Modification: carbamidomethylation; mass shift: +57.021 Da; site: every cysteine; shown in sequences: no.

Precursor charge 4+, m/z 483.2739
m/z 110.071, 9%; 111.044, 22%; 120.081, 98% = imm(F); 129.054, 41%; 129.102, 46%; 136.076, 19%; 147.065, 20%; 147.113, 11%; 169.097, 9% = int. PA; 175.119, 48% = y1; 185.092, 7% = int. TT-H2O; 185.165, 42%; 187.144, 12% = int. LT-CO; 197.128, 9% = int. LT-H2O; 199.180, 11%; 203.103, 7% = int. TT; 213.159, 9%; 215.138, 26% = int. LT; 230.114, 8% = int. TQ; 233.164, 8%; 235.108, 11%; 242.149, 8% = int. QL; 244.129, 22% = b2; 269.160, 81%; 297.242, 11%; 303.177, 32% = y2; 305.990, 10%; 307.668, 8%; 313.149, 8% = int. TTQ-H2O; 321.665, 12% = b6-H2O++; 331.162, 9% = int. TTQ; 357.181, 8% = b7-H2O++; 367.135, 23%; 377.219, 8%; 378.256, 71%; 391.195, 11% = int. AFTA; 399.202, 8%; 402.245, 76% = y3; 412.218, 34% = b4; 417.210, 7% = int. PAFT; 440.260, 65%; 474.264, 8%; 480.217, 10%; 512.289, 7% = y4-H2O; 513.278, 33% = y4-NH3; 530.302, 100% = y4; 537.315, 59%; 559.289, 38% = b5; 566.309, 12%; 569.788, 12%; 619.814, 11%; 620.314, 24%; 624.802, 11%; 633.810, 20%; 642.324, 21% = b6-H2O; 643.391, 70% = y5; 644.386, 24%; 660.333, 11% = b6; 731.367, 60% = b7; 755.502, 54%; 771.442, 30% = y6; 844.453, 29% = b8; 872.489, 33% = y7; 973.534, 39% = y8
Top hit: KDPAFTALLTTQLQVQR (confident, 99%)
Modifications: none; Molecular formula: C86H144N24O26; Error: -1.0 ppm; Share of listed intensity explained: 54%; From protein: Cysteine-rich secretory protein 2 (CRISP2, P16562); Species: Homo sapiens; Measured neutral mass: 1929.066 Da; Residues whose order the peaks leave open: K1-D2, P3-A4

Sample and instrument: In terms of species, the sample is from Homo sapiens. Fragmentation method: HCD.